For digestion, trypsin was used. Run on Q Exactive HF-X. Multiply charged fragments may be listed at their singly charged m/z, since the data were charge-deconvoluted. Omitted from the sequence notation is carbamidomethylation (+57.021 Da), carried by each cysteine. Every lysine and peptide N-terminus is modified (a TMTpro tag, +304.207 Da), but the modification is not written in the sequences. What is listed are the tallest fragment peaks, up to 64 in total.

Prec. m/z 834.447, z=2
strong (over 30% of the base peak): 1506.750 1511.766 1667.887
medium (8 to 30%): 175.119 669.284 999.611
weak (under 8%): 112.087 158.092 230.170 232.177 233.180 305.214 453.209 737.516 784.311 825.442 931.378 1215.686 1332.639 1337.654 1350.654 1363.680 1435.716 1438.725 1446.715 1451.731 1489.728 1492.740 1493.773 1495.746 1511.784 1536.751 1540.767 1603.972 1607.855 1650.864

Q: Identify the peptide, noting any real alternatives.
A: KFDSEYDR (99%)

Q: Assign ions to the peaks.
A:
112.087: immonium R-NH3
158.092: y1-NH3
175.119: y1
305.214: intact tag
453.209: y3
669.284: y5
737.516: b1
784.311: y6
825.442: prec-H2O++
931.378: y7
999.611: b3
1215.686: b5
1493.773: b7
1667.887: prec

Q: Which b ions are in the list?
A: b1, b3, b5 and b7.